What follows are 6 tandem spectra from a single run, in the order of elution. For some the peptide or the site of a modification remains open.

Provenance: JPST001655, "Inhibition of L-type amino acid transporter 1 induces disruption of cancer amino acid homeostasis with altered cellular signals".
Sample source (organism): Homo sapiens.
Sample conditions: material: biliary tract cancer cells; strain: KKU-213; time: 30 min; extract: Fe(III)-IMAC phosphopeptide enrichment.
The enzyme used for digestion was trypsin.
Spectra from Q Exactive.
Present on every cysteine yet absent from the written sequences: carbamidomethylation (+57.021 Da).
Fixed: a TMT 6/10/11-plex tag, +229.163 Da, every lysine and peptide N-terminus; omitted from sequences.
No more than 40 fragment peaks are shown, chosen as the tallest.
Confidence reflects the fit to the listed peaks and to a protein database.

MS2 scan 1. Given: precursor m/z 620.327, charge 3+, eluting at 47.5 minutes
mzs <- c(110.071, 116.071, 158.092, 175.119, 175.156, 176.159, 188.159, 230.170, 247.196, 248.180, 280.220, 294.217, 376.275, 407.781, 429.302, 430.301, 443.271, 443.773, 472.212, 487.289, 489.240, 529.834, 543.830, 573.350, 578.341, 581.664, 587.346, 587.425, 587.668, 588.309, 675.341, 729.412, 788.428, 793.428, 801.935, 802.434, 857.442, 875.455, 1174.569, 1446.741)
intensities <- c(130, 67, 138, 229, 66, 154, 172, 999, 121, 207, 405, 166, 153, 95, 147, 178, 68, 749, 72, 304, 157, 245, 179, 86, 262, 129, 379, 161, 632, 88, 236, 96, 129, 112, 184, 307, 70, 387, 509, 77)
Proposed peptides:
- KPSDSLSVASSS(ph)R, probability 40%
- KPSDSLSVAS(ph)SSR, probability 35%
- KPSDSLSVASS(ph)SR, probability 25%
Protein's organism: Homo sapiens
Assignments, taking the likeliest candidate: y1-NH3 = 158.092 | y1 = 175.119 | cleaved tag = 230.170 | b1(2+) = 294.217 | b4(2+) = 443.773 | b5(2+) = 487.289 | y5-H3PO4 = 489.240 | b6(2+) = 543.830 | b7-H2O(2+) = 578.341 | b7(2+) = 587.346 | b1 = 587.425 | parent-H3PO4(3+) = 587.668 | y6-H3PO4 = 588.309 | y7-H3PO4 = 675.341 | y8-H3PO4 = 788.428 | y9-H3PO4 = 875.455 | y12-H3PO4 = 1174.569

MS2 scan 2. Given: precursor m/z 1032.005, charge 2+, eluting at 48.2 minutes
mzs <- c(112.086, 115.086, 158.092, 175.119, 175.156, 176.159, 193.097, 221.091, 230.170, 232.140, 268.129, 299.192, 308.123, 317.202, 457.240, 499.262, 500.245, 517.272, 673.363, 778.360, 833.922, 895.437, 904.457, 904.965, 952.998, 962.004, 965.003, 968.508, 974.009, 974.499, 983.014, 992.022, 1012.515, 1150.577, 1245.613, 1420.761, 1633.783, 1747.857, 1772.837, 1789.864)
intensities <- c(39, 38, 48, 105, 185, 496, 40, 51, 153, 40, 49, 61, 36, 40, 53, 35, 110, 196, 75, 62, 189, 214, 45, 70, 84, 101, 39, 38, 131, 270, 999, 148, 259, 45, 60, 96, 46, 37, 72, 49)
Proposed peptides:
- S(ph)PSWQRPNQGVPSTGR, probability 75%
- SPS(ph)WQRPNQGVPSTGR, probability 10%
Protein's organism: Homo sapiens
Assignments, taking the likeliest candidate: immonium R-NH3 = 112.086 | y1-NH3 = 158.092 | y1 = 175.119 | cleaved tag = 230.170 | y2 = 232.140 | y5-H2O = 499.262 | y5-NH3 = 500.245 | y5 = 517.272 | y7 = 673.363 | y15(2+) = 833.922 | parent-H3PO4(2+) = 983.014 | y10 = 1012.515

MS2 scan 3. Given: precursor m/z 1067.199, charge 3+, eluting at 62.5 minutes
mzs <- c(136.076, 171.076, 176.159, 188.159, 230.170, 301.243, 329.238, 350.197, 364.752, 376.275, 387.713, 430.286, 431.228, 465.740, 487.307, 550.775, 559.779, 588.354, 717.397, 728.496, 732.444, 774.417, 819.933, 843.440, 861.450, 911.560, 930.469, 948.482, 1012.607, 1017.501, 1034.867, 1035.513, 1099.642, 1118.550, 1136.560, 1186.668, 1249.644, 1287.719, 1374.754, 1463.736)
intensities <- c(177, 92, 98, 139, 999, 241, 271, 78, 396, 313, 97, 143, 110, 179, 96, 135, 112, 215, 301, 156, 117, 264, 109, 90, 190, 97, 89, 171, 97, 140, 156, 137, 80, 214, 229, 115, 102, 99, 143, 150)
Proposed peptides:
- VTGTEGSSSTLVDYTSTSSTGGS(ph)PVRK, probability 98%
Share of listed intensity explained: 82%
Protein's organism: Homo sapiens
Assignments: immonium Y = 136.076 | cleaved tag = 230.170 | a1 = 301.243 | b1 = 329.238 | y4(2+) = 364.752 | y1 = 376.275 | b2 = 430.286 | b3 = 487.307 | b4 = 588.354 | b5 = 717.397 | y4 = 728.496 | b6 = 774.417 | y14-H3PO4(2+) = 819.933 | b7-H2O = 843.440 | b7 = 861.450 | y7-H3PO4 = 911.560 | b8-H2O = 930.469 | b8 = 948.482 | y8-H3PO4 = 1012.607 | b9-H2O = 1017.501 | b9 = 1035.513 | y9-H3PO4 = 1099.642 | b10-H2O = 1118.550 | b10 = 1136.560 | y10-H3PO4 = 1186.668 | b11 = 1249.644 | y11-H3PO4 = 1287.719 | y12-H3PO4 = 1374.754 | b13 = 1463.736

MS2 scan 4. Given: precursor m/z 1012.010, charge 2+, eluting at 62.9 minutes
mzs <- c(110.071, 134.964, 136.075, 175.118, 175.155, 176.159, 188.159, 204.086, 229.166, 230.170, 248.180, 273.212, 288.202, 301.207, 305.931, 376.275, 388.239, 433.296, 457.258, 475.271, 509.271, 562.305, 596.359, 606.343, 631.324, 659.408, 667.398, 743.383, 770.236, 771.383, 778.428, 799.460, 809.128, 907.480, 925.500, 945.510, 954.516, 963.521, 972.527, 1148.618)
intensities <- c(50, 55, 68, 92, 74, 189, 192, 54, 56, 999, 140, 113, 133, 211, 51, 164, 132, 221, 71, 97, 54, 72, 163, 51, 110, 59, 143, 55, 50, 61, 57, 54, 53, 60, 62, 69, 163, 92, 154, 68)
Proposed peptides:
- ASSSS(ph)GTIVQEAYGK, probability 70%
- ASSSSGT(ph)IVQEAYGK, probability 20%
Protein's organism: Homo sapiens
Assignments, taking the likeliest candidate: immonium Y = 136.075 | cleaved tag = 230.170 | a1 = 273.212 | b1 = 301.207 | y1 = 376.275 | b2 = 388.239 | y2 = 433.296 | b3-H2O = 457.258 | b3 = 475.271 | b4 = 562.305 | y3 = 596.359 | b5-H3PO4 = 631.324 | y4 = 667.398 | y5-H2O = 778.428 | y6-NH3 = 907.480

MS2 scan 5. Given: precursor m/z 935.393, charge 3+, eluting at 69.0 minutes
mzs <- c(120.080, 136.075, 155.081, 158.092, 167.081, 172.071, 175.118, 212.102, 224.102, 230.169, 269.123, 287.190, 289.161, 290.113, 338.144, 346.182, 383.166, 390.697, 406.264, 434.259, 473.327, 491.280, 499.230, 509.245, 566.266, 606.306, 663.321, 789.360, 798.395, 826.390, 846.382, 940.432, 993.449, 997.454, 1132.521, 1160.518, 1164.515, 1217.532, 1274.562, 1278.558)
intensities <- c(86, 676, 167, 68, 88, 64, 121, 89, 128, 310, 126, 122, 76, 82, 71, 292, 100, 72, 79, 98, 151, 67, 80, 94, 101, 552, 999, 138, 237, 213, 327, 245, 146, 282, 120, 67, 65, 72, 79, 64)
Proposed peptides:
- GFGDGYNGYGGGPGGGNFGGS(ph)PGYGGGR, probability 99%
Share of listed intensity explained: 90%
Protein's organism: Homo sapiens
Assignments: immonium F = 120.080 | immonium Y = 136.075 | int. GP = 155.081 | y1-NH3 = 158.092 | int. NG = 172.071 | y1 = 175.118 | int. GGP = 212.102 | cleaved tag = 230.169 | int. GGGP = 269.123 | b1 = 287.190 | y3 = 289.161 | y4 = 346.182 | int. PGGGN = 383.166 | a2 = 406.264 | b2 = 434.259 | b3 = 491.280 | y5 = 509.245 | y6 = 566.266 | b4 = 606.306 | b5 = 663.321 | y9-H3PO4 = 789.360 | a6 = 798.395 | b6 = 826.390 | y10-H3PO4 = 846.382 | b7 = 940.432 | y11-H3PO4 = 993.449 | b8 = 997.454 | a9 = 1132.521 | b9 = 1160.518 | y13-H3PO4 = 1164.515 | b10 = 1217.532 | b11 = 1274.562 | y15-H3PO4 = 1278.558

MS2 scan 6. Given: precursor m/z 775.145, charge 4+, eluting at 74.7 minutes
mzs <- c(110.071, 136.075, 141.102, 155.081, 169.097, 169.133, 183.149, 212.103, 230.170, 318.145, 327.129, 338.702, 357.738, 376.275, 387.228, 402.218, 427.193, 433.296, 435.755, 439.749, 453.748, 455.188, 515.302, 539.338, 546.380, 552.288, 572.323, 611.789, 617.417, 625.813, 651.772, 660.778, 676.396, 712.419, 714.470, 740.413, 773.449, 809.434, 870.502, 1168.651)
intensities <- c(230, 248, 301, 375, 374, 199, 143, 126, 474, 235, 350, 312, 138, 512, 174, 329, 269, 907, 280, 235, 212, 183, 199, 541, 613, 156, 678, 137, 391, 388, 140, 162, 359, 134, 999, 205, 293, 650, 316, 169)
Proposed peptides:
- GDLGPAS(ph)PSQELGSQPVPGGDGAPALGK, probability 90%
Share of listed intensity explained: 62%
Protein's organism: Homo sapiens
Assignments: int. PA-CO = 141.102 | int. GP = 155.081 | int. PA = 169.097 | int. PGG = 212.103 | cleaved tag = 230.170 | int. PGGD = 327.129 | y5(2+) = 357.738 | y1 = 376.275 | b2 = 402.218 | y2 = 433.296 | int. PGGDGA = 455.188 | b3 = 515.302 | y3 = 546.380 | b4 = 572.323 | y4 = 617.417 | a6 = 712.419 | y5 = 714.470 | b6 = 740.413 | b7-H3PO4 = 809.434 | y11 = 1168.651